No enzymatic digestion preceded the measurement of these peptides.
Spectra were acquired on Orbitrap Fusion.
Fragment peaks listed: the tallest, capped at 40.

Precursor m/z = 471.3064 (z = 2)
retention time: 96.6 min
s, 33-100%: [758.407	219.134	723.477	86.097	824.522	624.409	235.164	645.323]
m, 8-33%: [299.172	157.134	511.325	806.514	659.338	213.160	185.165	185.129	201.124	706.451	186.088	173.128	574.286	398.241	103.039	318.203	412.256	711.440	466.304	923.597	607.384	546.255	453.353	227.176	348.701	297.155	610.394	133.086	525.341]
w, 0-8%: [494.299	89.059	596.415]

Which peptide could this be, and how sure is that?
VLGQLLVTV
ID confidence: 0.99

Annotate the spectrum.
imm. L/I 86.10
a2 185.17
internal-GQ 186.09
y2-H2O 201.12
b2 213.16
y2 219.13
internal-LL 227.18
internal-LGQ 299.17
y3 318.20
b4 398.24
internal-LGQL 412.26
b5-NH3 494.30
b5 511.33
a6 596.42
b6-NH3 607.38
b6 624.41
b7-NH3 706.45
y7-H2O 711.44
b7 723.48
b8-H2O 806.51
b8 824.52

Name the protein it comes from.
Reduced folate transporter (SLC19A1, P41440), residues 169 to 177.

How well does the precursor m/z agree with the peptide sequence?
theoretical_mz=471.3051; error=+2.7 ppm.